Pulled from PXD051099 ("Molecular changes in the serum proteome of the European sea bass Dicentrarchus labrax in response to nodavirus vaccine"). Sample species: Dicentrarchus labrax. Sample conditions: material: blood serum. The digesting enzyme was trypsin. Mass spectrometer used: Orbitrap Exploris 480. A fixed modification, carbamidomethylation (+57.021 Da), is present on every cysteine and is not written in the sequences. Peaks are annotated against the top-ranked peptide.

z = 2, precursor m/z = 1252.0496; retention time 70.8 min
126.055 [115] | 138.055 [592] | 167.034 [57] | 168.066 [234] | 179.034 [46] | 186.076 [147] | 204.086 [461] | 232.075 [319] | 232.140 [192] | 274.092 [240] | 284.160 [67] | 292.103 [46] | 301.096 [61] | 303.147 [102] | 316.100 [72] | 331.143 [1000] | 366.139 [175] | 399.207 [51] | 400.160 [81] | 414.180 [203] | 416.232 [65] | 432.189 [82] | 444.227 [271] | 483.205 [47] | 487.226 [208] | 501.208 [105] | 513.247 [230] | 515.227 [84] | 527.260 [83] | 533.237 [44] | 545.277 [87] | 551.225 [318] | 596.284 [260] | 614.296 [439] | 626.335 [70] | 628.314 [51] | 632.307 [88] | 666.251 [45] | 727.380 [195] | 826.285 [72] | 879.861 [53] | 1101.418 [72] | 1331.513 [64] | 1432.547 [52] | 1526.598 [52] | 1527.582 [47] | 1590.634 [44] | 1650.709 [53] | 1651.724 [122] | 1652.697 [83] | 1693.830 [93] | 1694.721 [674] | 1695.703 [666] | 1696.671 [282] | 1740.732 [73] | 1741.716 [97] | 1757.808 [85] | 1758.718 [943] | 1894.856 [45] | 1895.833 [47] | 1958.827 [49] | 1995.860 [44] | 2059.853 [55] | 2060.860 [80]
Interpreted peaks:
* 232.140 = y(2)
* 551.225 = y(5)
* 666.251 = y(6)
* 826.285 = y(7)
* 1101.418 = y(9)
* 1331.513 = y(11)
* 1432.547 = y(12)
* 1590.634 = y(14)
* 1758.718 = y(16)
* 879.861 = y(16)^2+
* 1958.827 = y(18)
* 2059.853 = y(19)
* 232.075 = b(2)
* 331.143 = b(3)
* 444.227 = b(4)
* 545.277 = b(5)
* 632.307 = b(6)
* 487.226 = y(5)-CH4SO
* 527.260 = b(5)-H2O
* 614.296 = b(6)-H2O
* 727.380 = b(7)-H2O
* 303.147 = a(3)
* 416.232 = a(4)
* 2060.860 = y(19) M+1
Candidates, best first:
* CAVITSIPASATTEFQCN[Deamidated]GM[Oxidation]DGR [very high, 99%]
Modifications: deamidation on N18 and oxidation on M20
Elemental formula: C101H163N29O39S3
Calculated mass: 2502.0825 Da
Precursor error: +0.9 ppm
Explained intensity: 45%
Protein: Fucose binding lectin (B5AXH0)
Position in protein: 263-285
Protein's organism: Dicentrarchus labrax
Residues whose order the peaks leave open: C1-A2, P8-A9, S10-A11, T13-E14, F15-Q16, G19-D21, G22-R23